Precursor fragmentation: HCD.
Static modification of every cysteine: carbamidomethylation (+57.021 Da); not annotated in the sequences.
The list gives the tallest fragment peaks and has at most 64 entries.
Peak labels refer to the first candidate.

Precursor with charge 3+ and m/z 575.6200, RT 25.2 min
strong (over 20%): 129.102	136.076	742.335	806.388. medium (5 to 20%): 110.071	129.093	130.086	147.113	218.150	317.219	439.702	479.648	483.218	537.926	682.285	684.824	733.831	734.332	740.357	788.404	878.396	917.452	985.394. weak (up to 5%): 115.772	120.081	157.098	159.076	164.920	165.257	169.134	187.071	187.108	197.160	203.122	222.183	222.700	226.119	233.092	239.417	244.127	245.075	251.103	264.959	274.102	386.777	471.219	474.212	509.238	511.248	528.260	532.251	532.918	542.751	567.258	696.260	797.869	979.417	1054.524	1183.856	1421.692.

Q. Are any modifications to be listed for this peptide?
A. No, none.

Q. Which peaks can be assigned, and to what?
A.
147.113,y1+
218.150,y2+
317.219,y3+
788.404,y7+
917.452,y8+
1054.524,y9+
684.824,y12++
742.335,y13++
806.388,y14++
537.926,y14+++
129.102,y1-H2O+
130.086,y1-NH3+
733.831,y13-NH3++
797.869,y14-NH3++
110.071,imm. H
734.332,y13-NH3++ iso1

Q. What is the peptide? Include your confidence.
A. IKDGEQHEDLNEVAK
Confidence in the match: 99%